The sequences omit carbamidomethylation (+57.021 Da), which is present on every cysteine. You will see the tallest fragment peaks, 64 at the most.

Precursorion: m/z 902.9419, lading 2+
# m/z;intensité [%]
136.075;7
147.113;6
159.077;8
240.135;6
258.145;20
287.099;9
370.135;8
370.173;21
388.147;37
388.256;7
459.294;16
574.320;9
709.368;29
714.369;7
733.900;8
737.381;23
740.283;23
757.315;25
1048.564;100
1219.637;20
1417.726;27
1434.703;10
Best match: TGGGDPTGNPTLYDAIQK
Match confidence: high
Modifications: none | Monoisotopic mass: 1803.8639 Da | Matched intensity: 93% | Measured neutral mass: 1803.869 Da
Fragment annotation:
1048.56 → y9+
388.15 → b5+
709.37 → y13++
1417.73 → y13+
757.32 → b9+
737.38 → y6+
740.28 → b9-NH3+
370.17 → internal PTGN
258.15 → y2-NH3+
1219.64 → y11+
459.29 → y4+
574.32 → y5+
287.10 → internal GGGD
159.08 → b2+
370.14 → b5-H2O+
136.08 → Y immonium
388.26 → y3+
147.11 → y1+

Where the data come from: For digestion, trypsin was used. The instrument was Q Exactive, and the fragmentation method was HCD.